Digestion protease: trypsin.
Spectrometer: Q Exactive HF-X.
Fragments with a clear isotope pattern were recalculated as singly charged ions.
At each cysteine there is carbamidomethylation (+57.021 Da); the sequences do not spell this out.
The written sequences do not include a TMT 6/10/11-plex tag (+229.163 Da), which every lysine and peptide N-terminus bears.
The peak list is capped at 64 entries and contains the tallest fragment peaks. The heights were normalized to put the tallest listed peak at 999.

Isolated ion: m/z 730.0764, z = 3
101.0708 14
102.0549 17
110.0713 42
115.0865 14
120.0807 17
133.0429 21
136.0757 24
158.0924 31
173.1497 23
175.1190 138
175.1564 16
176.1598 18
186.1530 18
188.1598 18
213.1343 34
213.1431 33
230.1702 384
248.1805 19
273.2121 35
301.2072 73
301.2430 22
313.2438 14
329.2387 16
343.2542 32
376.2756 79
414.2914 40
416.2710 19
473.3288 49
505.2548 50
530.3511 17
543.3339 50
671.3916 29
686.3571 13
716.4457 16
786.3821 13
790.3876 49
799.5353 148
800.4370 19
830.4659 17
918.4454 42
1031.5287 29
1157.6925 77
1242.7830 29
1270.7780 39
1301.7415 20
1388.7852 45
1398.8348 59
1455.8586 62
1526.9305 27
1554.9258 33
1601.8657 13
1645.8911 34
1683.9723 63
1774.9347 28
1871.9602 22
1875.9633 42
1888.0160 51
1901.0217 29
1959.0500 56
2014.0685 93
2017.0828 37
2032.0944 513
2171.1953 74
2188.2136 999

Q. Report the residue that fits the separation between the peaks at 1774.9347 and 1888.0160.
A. A difference of 113.0813 is observed; it matches leucine or isoleucine (L/I), residue mass 113.0841.

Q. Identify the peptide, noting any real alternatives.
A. ALEQEKLQGVECGLR
Conf.: 0.99

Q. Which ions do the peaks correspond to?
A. [(101.0708, "imm. Q"), (102.0549, "imm. E"), (133.0429, "imm. C(cam)"), (158.0924, "y1-NH3"), (175.1190, "y1"), (230.1702, "whole tag"), (273.2121, "a1"), (301.2072, "b1"), (414.2914, "b2"), (505.2548, "y4"), (543.3339, "b3"), (671.3916, "b4"), (790.3876, "y7"), (800.4370, "b5"), (918.4454, "y8"), (1031.5287, "y9"), (1157.6925, "b6"), (1242.7830, "a7"), (1270.7780, "b7"), (1388.7852, "y10"), (1398.8348, "b8"), (1455.8586, "b9"), (1526.9305, "a10"), (1554.9258, "b10"), (1645.8911, "y12"), (1683.9723, "b11"), (1774.9347, "y13"), (1888.0160, "y14"), (1901.0217, "b13"), (2188.2136, "parent")]